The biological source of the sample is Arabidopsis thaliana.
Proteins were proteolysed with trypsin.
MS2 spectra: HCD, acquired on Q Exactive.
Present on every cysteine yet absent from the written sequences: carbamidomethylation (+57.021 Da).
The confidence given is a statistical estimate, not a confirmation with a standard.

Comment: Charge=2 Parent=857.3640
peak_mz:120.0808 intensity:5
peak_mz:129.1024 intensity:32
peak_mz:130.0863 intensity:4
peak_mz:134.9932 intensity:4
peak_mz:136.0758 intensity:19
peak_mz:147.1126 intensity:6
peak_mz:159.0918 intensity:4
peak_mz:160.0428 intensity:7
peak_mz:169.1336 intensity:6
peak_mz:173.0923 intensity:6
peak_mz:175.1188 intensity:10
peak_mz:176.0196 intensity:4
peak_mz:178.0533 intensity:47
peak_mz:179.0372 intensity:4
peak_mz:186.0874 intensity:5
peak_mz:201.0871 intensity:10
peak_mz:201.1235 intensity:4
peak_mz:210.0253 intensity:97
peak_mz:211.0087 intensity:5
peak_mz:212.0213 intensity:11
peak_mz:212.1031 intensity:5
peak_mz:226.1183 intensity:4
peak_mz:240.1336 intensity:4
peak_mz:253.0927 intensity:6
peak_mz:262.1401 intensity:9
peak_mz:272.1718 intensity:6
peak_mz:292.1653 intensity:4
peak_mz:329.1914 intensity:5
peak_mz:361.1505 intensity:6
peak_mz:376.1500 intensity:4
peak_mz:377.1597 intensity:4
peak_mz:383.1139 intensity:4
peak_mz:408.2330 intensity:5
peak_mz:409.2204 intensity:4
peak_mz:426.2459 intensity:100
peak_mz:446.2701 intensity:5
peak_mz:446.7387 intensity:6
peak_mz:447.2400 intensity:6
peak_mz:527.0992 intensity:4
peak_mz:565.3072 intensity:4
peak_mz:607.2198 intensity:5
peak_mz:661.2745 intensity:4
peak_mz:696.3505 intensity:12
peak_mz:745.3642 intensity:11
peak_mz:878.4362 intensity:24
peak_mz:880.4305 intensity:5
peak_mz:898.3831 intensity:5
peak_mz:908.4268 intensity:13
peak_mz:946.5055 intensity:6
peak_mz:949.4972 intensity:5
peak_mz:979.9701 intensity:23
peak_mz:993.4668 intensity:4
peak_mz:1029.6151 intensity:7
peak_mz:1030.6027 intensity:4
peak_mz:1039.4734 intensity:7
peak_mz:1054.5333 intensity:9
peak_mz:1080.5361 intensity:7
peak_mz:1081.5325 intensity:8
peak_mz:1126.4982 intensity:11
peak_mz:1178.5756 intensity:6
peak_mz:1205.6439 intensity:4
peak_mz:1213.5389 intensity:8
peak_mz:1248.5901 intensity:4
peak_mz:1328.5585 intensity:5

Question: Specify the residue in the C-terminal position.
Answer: Arginine [R].

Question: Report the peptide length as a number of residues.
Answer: 16 residues long.

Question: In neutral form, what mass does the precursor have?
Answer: First m/z − 1.00728, then × 2: 1712.713 Da.

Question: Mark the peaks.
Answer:
- F immonium, 120.08
- Y immonium, 136.08
- a2, 173.09
- y1, 175.12
- b2, 201.09
- y3, 329.19
- y4-H2O, 408.23
- y4-NH3, 409.22
- y4, 426.25
- y7, 745.36
- y8, 908.43
- y9, 1039.47
- y10, 1126.50
- y11, 1213.54
- y12, 1328.56

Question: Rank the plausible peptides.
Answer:
- AEANDSSMYGFDPPGR (99%)

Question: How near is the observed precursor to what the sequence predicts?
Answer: From the calculated m/z, 857.3623, an error of +2.0 ppm follows.

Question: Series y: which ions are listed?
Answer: y1, y3, y4, y7, y8, y9, y10, y11 and y12.

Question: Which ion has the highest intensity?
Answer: That peak, m/z 426.2459, is y4: the last 4 residues (PPGR), charge 1+.

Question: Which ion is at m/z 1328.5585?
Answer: What appears at m/z 1328.5585 is y12, namely the last 12 residues (DSSMYGFDPPGR), charge 1+.